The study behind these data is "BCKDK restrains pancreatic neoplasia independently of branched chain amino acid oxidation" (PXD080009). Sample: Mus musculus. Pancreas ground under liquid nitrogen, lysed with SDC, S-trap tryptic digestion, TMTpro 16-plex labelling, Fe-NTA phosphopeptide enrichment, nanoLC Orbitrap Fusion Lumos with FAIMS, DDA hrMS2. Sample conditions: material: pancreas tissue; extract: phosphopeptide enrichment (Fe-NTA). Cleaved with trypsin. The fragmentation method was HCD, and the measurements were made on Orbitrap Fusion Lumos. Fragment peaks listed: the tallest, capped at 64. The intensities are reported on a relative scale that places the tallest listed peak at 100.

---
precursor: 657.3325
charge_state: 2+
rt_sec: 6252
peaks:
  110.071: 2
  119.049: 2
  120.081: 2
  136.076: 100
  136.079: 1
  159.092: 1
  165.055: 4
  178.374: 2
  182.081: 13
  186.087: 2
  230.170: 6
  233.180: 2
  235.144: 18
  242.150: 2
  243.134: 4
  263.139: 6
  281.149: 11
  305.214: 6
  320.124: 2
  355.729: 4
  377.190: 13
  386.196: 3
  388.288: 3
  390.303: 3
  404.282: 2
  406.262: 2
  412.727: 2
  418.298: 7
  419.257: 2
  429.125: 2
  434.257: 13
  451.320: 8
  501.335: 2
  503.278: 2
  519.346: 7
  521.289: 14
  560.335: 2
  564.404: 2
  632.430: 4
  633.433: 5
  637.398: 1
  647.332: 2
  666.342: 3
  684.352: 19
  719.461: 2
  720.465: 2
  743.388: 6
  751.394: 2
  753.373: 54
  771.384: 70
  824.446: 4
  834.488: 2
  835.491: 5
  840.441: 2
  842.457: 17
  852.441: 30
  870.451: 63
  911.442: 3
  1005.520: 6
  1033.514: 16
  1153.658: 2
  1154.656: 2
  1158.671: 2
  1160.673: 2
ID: (+304.21)-ESYSVYVY
ID confidence: 0.99
Modifications: a TMTpro tag on the N-terminus | Molecular formula: C56[13C]7H89N9[15N]2O19 | Mass error: -0.6 ppm | Explained intensity: 75% | Bond coverage: 7 of 7 | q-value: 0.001 | Observed mass: 1312.650 Da | Residues whose order the peaks leave open: none
Matched peaks:
m/z 136.08: Y immonium
m/z 182.08: y1
m/z 263.14: y2-H2O
m/z 281.15: y2
m/z 305.21: whole tag
m/z 406.26: a1
m/z 434.26: b1
m/z 503.28: b2-H2O
m/z 521.29: b2
m/z 666.34: b3-H2O
m/z 684.35: b3
m/z 743.39: a4
m/z 753.37: b4-H2O
m/z 771.38: b4
m/z 842.46: a5
m/z 852.44: b5-H2O
m/z 870.45: b5
m/z 1005.52: a6
m/z 1033.51: b6